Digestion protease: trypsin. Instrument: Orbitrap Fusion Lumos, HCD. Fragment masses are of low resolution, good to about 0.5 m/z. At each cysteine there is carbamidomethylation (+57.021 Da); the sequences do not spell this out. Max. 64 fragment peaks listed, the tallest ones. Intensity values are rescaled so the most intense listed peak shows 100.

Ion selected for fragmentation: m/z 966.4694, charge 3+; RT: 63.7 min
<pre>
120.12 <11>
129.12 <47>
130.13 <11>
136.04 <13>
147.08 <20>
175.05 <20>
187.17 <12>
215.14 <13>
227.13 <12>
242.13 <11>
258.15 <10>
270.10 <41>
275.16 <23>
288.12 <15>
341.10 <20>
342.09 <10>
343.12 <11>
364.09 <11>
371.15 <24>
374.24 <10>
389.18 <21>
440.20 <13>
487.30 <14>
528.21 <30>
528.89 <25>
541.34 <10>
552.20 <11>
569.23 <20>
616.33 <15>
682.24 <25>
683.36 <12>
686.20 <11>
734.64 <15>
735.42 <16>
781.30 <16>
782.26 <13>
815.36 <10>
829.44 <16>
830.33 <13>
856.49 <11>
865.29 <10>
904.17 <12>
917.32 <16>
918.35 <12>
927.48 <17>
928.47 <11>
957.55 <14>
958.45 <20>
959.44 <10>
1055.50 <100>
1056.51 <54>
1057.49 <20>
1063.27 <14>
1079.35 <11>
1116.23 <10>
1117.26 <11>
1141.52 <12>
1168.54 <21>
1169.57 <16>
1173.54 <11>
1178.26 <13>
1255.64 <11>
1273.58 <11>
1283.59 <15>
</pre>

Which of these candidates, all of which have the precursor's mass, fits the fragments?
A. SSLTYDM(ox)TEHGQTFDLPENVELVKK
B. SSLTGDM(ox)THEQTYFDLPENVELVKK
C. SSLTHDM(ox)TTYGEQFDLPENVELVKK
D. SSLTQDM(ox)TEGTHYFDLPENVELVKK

A = SSLTYDM(ox)TEHGQTFDLPENVELVKK.

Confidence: 0.99
Peak labels: y1 147.08 | y2 275.16 | y3 374.24 | y4 487.30 | y5 616.33 | y7 829.44 | y8 958.45 | y9 1055.50 | y10 1168.54 | y11 1283.59 | y16++ 927.48 | y19++ 1116.23 | y20++ 1173.54 | b2 175.05 | b3 288.12 | b4 389.18 | b5 552.20 | b15++ 865.29 | b20++ 1141.52 | y1-H2O 129.12 | y2-NH3 258.15 | b3-H2O 270.10 | b4-H2O 371.15 | b15-H2O++ 856.49 | imm. F 120.12 | imm. Y 136.04 | y8 iso1 959.44 | y9 iso1 1056.51 | y10 iso1 1169.57